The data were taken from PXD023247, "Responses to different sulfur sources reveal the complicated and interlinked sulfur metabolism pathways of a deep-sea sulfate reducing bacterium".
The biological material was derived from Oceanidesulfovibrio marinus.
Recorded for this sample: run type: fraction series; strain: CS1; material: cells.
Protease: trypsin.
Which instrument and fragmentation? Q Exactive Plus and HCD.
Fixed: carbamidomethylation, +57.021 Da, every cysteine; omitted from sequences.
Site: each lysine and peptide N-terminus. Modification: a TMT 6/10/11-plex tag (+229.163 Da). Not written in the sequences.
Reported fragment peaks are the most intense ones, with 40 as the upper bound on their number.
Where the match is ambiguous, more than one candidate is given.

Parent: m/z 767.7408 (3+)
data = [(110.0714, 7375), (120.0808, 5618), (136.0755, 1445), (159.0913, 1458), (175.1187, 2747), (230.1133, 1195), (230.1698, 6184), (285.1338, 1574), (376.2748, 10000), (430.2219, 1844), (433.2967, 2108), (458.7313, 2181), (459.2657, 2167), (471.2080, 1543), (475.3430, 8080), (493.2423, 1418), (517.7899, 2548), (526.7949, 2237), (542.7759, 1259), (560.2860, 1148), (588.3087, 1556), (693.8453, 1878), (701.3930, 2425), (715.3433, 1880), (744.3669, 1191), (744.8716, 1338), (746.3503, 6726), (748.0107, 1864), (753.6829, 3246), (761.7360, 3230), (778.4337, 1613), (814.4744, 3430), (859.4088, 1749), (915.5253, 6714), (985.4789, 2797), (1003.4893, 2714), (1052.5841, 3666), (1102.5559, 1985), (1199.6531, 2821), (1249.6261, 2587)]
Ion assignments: imm. H at 110.0714, imm. F at 120.0808, y1 at 175.1187, intact tag at 230.1698, int(FH) at 285.1338, y4 at 459.2657, y9-H2O(2+) at 517.7899, y9(2+) at 526.7949, b4 at 560.2860, y5 at 588.3087, b12(2+) at 693.8453, y6 at 701.3930, b13(2+) at 744.3669, b13(2+)+i at 744.8716, b6 at 746.3503, p-H2O(3+) at 761.7360, y14(2+) at 778.4337, y7 at 814.4744, y8 at 915.5253, b9-H2O at 985.4789, b9 at 1003.4893, y9 at 1052.5841, b10 at 1102.5559, y10 at 1199.6531, b11 at 1249.6261
Interpretation: GSGEADLGSVFHTLLEQGVR, probability 99%
Mods: only the fixed ones
Molecular formula: C97[13C]4H162N27[15N]O33
Calculated monoisotopic mass: 2300.1964 Da
Precursor error: +1.8 ppm
Bonds covered: 11 of 19
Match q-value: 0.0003
Protein match: Alanine--tRNA ligase (alaS, A0ABX6NMT4)
Residues: 443-462
Organism: Oceanidesulfovibrio marinus
Precursor neutral mass: 2300.201 Da
Order not fixed by the main ion series: G1-E4, A5-D6, L7-S9, Q17-V19